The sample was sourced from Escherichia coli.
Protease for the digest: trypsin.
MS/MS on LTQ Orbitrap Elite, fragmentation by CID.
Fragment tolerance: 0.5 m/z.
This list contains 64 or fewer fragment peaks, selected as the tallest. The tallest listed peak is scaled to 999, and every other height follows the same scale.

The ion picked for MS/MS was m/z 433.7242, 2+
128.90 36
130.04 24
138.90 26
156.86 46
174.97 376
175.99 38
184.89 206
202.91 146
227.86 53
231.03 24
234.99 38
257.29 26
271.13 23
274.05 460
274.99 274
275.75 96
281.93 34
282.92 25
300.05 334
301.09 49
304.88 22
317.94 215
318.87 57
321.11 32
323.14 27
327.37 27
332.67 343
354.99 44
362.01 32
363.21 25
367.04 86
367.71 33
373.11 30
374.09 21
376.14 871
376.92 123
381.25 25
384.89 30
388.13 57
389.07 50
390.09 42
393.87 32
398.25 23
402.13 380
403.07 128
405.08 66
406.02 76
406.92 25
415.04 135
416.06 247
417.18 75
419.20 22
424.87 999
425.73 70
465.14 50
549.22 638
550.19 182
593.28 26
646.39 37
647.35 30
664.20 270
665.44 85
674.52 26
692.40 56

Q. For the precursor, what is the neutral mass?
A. Result 865.434 Da; calc: (m/z − 1.00728) × 2.

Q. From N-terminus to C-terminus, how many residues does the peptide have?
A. Residue count: 7.

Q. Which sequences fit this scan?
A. DSDFKVR 0.99

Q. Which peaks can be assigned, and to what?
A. 424.87 p-H2O²⁺ | 376.14 y6²⁺ | 549.22 y4 | 274.05 y2 | 402.13 y3 | 174.97 y1 or a2 | 332.67 y5²⁺ | 664.20 y5 | 317.94 b3 | 184.89 b2-H2O | 550.19 y4 isotope | 202.91 b2 | 403.07 y3 isotope | 367.04 y6-H2O²⁺ | 465.14 b4